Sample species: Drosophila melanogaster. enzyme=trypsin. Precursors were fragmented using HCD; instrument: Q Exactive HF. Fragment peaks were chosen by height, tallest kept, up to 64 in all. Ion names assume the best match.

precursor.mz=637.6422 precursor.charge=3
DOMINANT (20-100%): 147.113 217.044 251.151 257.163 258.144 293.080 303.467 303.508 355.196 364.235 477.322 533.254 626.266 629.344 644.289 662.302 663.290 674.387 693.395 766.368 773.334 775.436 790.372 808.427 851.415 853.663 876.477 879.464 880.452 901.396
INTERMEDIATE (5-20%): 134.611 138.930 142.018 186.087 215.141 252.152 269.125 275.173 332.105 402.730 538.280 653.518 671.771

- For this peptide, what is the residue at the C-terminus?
  K = lysine.

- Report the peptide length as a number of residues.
  Residue count: 16.

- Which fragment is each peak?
  147.113 is y1 +K; 275.173 is y2 +Q; 533.254 is y4 +EE; 662.302 is y5 +E; 790.372 is y6 +Q; 251.151 is b2 +LH; 364.235 is b3 +L; 477.322 is b4 +I; 693.395 is b6 +TD; 808.427 is b7 +D; 879.464 is b8 +A; 257.163 is y2-H2O; 258.144 is y2-NH3; 644.289 is y5-H2O; 773.334 is y6-NH3; 901.396 is y7-NH3; 186.087 is int AN; 215.141 is int IT

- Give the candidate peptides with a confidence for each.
  LHLITDDANQQEEEQK
Confidence: high, 99%